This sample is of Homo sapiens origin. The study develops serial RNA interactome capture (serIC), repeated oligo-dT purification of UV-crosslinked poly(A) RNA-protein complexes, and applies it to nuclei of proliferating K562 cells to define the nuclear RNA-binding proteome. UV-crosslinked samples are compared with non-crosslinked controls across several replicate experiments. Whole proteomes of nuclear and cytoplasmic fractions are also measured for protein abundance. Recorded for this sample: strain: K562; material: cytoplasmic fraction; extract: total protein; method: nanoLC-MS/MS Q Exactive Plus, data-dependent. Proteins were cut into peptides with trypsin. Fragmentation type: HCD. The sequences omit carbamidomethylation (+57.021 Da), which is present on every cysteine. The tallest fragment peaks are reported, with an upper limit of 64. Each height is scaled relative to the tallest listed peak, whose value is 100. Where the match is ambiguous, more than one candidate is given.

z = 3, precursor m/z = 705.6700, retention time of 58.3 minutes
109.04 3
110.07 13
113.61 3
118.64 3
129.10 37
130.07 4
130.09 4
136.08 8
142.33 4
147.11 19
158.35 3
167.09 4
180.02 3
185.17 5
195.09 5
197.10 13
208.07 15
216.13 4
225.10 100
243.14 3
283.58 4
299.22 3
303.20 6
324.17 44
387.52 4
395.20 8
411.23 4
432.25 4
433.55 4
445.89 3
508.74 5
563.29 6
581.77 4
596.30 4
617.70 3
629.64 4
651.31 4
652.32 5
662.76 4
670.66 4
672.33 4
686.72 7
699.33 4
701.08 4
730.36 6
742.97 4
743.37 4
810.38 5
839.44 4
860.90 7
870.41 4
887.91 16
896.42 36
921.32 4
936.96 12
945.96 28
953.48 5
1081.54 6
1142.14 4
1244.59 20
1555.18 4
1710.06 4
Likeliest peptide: SHVATCSKYQNYIMEGVK, probability 99%
Molecular formula: C91H143N25O29S2 | Theoretical neutral mass: 2113.9925 Da | Precursor error: -2.0 ppm | Neutral mass: 2113.988 Da | Residues the ladder does not order: S1-H2, S7-K8, Y12-I13, G16-V17
Peaks accounted for: 110.07 (imm. H); 129.10 (y1-H2O); 130.09 (y1-NH3); 136.08 (imm. Y); 147.11 (y1); 197.10 (a2); 216.13 (internal SK); 225.10 (b2); 303.20 (y3); 324.17 (b3); 395.20 (b4); 432.25 (y4); 508.74 (b9-H2O²⁺); 563.29 (y5); 581.77 (b10²⁺); 730.36 (y12²⁺); 810.38 (y13²⁺); 839.44 (y7); 860.90 (y14²⁺); 887.91 (y15-NH3²⁺); 896.42 (y15²⁺); 936.96 (y16-H2O²⁺); 945.96 (y16²⁺); 953.48 (y8); 1081.54 (y9); 1244.59 (y10)